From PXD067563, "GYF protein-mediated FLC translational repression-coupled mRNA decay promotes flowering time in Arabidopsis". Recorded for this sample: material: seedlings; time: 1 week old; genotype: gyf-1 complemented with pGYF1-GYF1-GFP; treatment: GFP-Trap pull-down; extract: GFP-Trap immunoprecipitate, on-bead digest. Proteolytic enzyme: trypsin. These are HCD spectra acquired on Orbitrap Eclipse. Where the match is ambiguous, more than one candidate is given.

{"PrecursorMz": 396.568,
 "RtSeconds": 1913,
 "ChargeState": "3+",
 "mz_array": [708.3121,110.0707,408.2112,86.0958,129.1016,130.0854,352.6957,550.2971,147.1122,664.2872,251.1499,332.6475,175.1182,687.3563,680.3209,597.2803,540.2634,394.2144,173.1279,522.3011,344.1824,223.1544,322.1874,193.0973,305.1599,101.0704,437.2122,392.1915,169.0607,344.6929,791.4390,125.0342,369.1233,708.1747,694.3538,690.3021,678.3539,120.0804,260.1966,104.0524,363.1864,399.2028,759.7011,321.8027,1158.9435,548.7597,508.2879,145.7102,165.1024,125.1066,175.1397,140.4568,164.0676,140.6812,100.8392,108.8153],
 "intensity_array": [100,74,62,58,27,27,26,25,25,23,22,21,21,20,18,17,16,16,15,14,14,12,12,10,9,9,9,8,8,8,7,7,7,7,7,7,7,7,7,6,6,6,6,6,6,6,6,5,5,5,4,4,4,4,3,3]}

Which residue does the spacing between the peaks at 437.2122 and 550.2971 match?
A residue mass of 113.0841, that of leucine or isoleucine (L/I), matches the observed gap of 113.0849.

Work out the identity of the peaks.
86.0958 -> immonium L/I; 101.0704 -> immonium Q; 110.0707 -> immonium H; 129.1016 -> y1-H2O; 130.0854 -> y1-NH3; 147.1122 -> y1; 223.1544 -> a2; 251.1499 -> b2; 260.1966 -> y2; 344.1824 -> b6²⁺; 399.2028 -> b7-H2O²⁺; 408.2112 -> b7²⁺; 437.2122 -> b4; 522.3011 -> a5; 550.2971 -> b5; 687.3563 -> b6

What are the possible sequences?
{"HLEGLHQLLK": "confident"}

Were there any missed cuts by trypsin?
None were missed.